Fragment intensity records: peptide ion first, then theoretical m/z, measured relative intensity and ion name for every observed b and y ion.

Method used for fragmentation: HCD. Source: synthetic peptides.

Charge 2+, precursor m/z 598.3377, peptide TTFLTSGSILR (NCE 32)
{203.103, 175} (b2),
{288.203, 20} (y2),
{350.171, 111} (b3),
{367.214, 8} (y7++),
{401.287, 15} (y3),
{423.756, 3} (y8++),
{463.255, 29} (b4),
{497.290, 2} (y9++),
{545.341, 211} (y5),
{564.303, 10} (b5),
{632.373, 437} (y6),
{733.420, 1000} (y7),
{846.504, 448} (y8),
{993.573, 374} (y9),
{1094.620, 11} (y10)

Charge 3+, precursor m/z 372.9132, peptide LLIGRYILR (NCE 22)
{175.119, 12} (y1),
{227.175, 62} (b2),
{288.203, 3} (y2),
{340.259, 1} (b3),
{358.726, 1} (b6++),
{360.729, 2} (y5++),
{389.240, 94} (y6++),
{401.287, 3} (y3),
{445.782, 1000} (y7++),
{502.324, 401} (y8++),
{564.350, 5} (y4),
{716.445, 9} (b6),
{829.529, 2} (b7)

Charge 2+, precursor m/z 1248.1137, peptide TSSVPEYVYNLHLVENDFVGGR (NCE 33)
{175.119, 114} (y1),
{189.087, 195} (b2),
{232.140, 24} (y2),
{276.119, 265} (b3),
{289.162, 251} (y3),
{375.187, 61} (b4),
{388.230, 141} (y4),
{535.299, 878} (y5),
{601.283, 23} (b6),
{621.815, 87} (y11++),
{650.326, 101} (y6),
{735.378, 29} (y13++),
{764.369, 413} (y7),
{816.910, 109} (y14++),
{863.415, 21} (b8),
{866.433, 70} (b15++),
{866.444, 70} (y15++),
{893.411, 541} (y8),
{947.976, 125} (y16++),
{992.480, 741} (y9),
{1012.497, 47} (y17++),
{1061.024, 471} (y18++),
{1105.564, 688} (y10),
{1110.558, 30} (y19++),
{1140.521, 26} (b10),
{1242.623, 1000} (y11),
{1253.605, 35} (b11),
{1355.707, 310} (y12),
{1390.664, 64} (b12),
{1469.750, 376} (y13),
{1503.748, 23} (b13),
{1632.813, 498} (y14),
{1731.859, 162} (b15),
{1731.881, 162} (y15),
{1894.945, 34} (y16)

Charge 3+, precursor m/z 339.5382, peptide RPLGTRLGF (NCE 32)
{166.086, 771} (y1),
{223.108, 129} (y2),
{254.161, 1000} (b2),
{341.211, 213} (b6++),
{367.245, 94} (b3),
{424.267, 97} (b4),
{426.264, 136} (b8++),
{492.293, 308} (y4),
{593.341, 122} (y5),
{650.362, 327} (y6)

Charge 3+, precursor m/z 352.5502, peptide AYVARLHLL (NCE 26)
{132.102, 97} (y1),
{235.108, 136} (b2),
{245.186, 291} (y2),
{334.176, 18} (b3),
{361.737, 157} (y6++),
{382.245, 52} (y3),
{406.232, 33} (b7++),
{411.271, 1000} (y7++),
{492.803, 485} (y8++),
{495.329, 19} (y4),
{561.314, 18} (b5),
{651.430, 71} (y5),
{674.398, 38} (b6),
{722.467, 509} (y6),
{811.457, 41} (b7),
{821.536, 134} (y7)

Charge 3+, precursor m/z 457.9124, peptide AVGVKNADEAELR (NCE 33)
{171.113, 675} (b2),
{175.119, 527} (y1),
{228.134, 111} (b3),
{288.203, 502} (y2),
{417.246, 244} (y3),
{488.283, 498} (y4),
{523.267, 832} (y9++),
{601.312, 656} (y11++),
{617.325, 570} (y5),
{732.352, 288} (y6),
{803.389, 537} (y7),
{917.432, 1000} (y8),
{1045.527, 145} (y9)

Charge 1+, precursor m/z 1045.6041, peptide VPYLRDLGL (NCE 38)
{197.128, 1000} (b2),
{360.192, 616} (b3),
{629.377, 566} (b5),
{744.404, 625} (b6),
{914.509, 321} (b8)

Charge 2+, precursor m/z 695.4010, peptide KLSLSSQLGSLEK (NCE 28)
{147.113, 253} (y1),
{242.186, 354} (b2),
{276.155, 213} (y2),
{329.218, 101} (b3),
{389.239, 101} (y3),
{442.302, 154} (b4),
{457.769, 11} (b9++),
{476.271, 94} (y4),
{501.285, 18} (b10++),
{529.334, 85} (b5),
{531.295, 16} (y10++),
{533.293, 263} (y5),
{557.827, 13} (b11++),
{574.812, 10} (y11++),
{616.366, 40} (b6),
{622.348, 29} (b12++),
{631.354, 21} (y12++),
{646.377, 184} (y6),
{744.425, 70} (b7),
{774.436, 72} (y7),
{857.509, 179} (b8),
{861.468, 255} (y8),
{914.531, 47} (b9),
{948.500, 534} (y9),
{1001.563, 100} (b10),
{1061.584, 204} (y10),
{1114.647, 116} (b11),
{1148.616, 1000} (y11),
{1243.689, 174} (b12),
{1261.700, 390} (y12)

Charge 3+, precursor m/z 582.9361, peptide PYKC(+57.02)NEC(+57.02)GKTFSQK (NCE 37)
{147.113, 758} (y1),
{261.123, 491} (b2),
{275.171, 261} (y2),
{362.203, 666} (y3),
{389.218, 137} (b3),
{396.671, 105} (b6++),
{478.237, 118} (y8++),
{509.272, 416} (y4),
{549.249, 259} (b4),
{599.780, 161} (y10++),
{610.320, 752} (y5),
{619.768, 118} (b10++),
{663.292, 101} (b5),
{679.795, 517} (y11++),
{736.818, 119} (b12++),
{738.414, 123} (y6),
{743.842, 1000} (y12++),
{792.334, 160} (b6),
{795.436, 542} (y7),
{825.374, 517} (y13++),
{952.365, 95} (b7),
{955.467, 415} (y8),
{1084.509, 264} (y9),
{1198.552, 153} (y10),
{1358.583, 331} (y11)

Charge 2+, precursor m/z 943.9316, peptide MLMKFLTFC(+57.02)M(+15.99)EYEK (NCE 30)
{147.113, 90} (y1),
{245.132, 1000} (b2),
{376.172, 131} (b3),
{439.219, 144} (y3),
{504.267, 155} (b4),
{651.336, 484} (b5),
{764.420, 185} (b6),
{821.869, 500} (y12++),
{865.467, 124} (b7),
{875.327, 140} (y6),
{1022.396, 387} (y7),
{1123.443, 678} (y8),
{1172.567, 140} (b9),
{1236.527, 538} (y9),
{1319.602, 713} (b10),
{1383.596, 623} (y10),
{1511.691, 171} (y11)

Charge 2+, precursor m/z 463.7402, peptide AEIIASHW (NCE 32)
{201.087, 1000} (b2),
{205.097, 45} (y1),
{314.171, 182} (b3),
{342.156, 656} (y2),
{429.188, 373} (y3),
{500.225, 712} (y4),
{613.309, 688} (y5),
{726.393, 425} (y6)

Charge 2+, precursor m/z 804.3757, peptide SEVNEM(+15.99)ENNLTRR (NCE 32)
{175.119, 990} (y1),
{217.082, 961} (b2),
{316.150, 179} (b3),
{387.222, 116} (y6++),
{525.261, 394} (y8++),
{559.236, 234} (b5),
{696.338, 1000} (y11++),
{902.480, 133} (y7)

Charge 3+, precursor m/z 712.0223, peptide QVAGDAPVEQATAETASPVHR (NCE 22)
{175.119, 24} (y1),
{228.134, 155} (b2),
{299.171, 41} (b3),
{312.178, 10} (y2),
{384.212, 12} (y7++),
{471.220, 12} (b5),
{508.299, 54} (y4),
{534.775, 17} (y10++),
{542.257, 25} (b6),
{570.294, 14} (y11++),
{595.331, 76} (y5),
{634.323, 17} (y12++),
{666.368, 49} (y6),
{698.844, 57} (y13++),
{748.379, 34} (y14++),
{767.416, 64} (y7),
{796.905, 1000} (y15++),
{832.424, 328} (y16++),
{889.937, 154} (y17++),
{896.458, 42} (y8),
{918.448, 256} (y18++),
{953.966, 745} (y19++),
{967.496, 28} (y9),
{1003.500, 33} (y20++),
{1068.543, 37} (y10),
{1139.580, 11} (y11)

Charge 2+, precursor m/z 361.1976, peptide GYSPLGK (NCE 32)
{147.113, 123} (y1),
{204.134, 1000} (y2),
{207.639, 266} (y4++),
{221.092, 385} (b2),
{251.155, 32} (y5++),
{308.124, 45} (b3),
{317.218, 385} (y3),
{332.687, 1} (y6++),
{414.271, 611} (y4),
{501.303, 664} (y5),
{518.261, 1} (b5),
{575.282, 1} (b6),
{664.366, 4} (y6)